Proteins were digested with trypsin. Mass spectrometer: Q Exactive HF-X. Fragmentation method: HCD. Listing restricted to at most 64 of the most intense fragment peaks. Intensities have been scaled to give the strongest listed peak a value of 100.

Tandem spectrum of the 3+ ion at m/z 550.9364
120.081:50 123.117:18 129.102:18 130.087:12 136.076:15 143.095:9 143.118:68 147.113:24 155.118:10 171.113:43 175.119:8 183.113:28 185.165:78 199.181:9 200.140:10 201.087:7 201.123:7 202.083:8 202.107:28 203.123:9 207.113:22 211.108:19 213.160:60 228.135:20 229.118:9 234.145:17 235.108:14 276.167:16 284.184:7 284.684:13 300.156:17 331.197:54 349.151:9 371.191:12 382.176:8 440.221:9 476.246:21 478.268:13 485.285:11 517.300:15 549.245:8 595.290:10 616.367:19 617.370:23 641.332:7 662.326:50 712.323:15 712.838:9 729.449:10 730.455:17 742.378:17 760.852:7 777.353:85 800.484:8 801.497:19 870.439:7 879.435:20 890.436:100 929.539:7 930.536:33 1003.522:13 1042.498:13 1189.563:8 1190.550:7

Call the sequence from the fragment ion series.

The precursor ion at m/z 550.9364 carries charge 3+, so its neutral mass is 1649.787 Da.

y ions in order from the C-terminus, measured from water plus a proton (19.018):
y1 147.113: +128.095 = K
y2 234.145: +87.032 = S
y3 331.197: +97.052 = P
y4 478.268: +147.071 = F
y5 641.332: +163.064 = Y
y6 742.378: +101.046 = T
y7 879.435: +137.057 = H
y8 1042.498: +163.063 = Y
y9 1189.563: +147.065 = F
MH+ exceeds the last y ion by 461.23, corresponding to an unresolved gap

From these steps alone: <gap 461.23>FYHTYFPSK.

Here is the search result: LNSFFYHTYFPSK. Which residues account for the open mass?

461.23: LNSF, 461.227 by calculation
Its calculated mass is 1649.788 Da, and the precursor gives 1649.787.

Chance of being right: 99%
Fragment assignments:
mz,ion
331.197,y(3)
120.081,immonium F
147.113,y(1)
879.435,y(7)
228.135,b(2)
211.108,b(2)-NH3
129.102,y(1)-H2O
234.145,y(2)
742.378,y(6)
136.076,immonium Y
478.268,y(4)
1042.498,y(8)
130.087,y(1)-NH3
200.140,a(2)
595.290,y(9)++
440.221,y(7)++
349.151,NSF internal
549.245,FYHT internal
1189.563,y(9)
382.176,SFF internal
760.852,y(12)-NH3++
641.332,y(5)
Looks chimeric with: VLIDWAETR, charge 2, m/z 551.80; its peaks: y(1) 175.119, b(2) 213.160, y(2) 276.167, y(4) 476.246, y(5) 662.326, y(6) 777.353, y(7) 890.436, y(8) 1003.522